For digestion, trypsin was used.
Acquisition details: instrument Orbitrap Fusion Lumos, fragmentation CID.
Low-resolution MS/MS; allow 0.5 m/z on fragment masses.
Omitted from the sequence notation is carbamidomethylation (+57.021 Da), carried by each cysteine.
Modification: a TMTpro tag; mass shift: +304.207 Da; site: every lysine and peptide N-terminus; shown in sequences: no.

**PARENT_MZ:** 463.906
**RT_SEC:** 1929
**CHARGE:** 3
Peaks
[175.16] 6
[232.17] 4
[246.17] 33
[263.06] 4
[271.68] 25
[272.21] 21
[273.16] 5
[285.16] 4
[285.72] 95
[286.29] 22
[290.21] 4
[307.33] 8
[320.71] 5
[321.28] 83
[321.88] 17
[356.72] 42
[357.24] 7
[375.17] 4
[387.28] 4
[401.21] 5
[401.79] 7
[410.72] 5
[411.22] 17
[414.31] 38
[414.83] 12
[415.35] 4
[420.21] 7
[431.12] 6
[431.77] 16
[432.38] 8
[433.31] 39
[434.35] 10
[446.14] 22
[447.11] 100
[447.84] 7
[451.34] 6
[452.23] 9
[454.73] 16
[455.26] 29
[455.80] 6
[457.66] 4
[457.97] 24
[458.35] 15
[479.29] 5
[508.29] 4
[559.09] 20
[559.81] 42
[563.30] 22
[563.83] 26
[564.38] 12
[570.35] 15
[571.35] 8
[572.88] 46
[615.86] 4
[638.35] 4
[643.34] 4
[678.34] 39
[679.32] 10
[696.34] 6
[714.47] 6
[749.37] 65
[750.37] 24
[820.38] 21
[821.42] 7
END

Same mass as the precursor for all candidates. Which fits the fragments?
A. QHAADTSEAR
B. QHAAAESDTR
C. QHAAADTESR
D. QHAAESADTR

Candidate A, QHAADTSEAR.

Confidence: 99%
Identified fragments: 285.72 b(2)²⁺, 321.28 b(3)²⁺, 749.37 y(7), 572.88 b(8)²⁺, 356.72 b(4)²⁺, 678.34 y(6), 433.31 b(1), 414.31 b(5)²⁺, 246.17 y(2), 563.83 b(8)-H2O²⁺, 457.97 p-H2O³⁺, 750.37 y(7) M+1, 563.30 y(5), 820.38 y(8), 570.35 b(2), 679.32 y(6) M+1, 434.35 b(1) M+1, 821.42 y(8) M+1, 175.16 y(1), 479.29 y(9)²⁺, 410.72 y(8)²⁺, 508.29 b(7)²⁺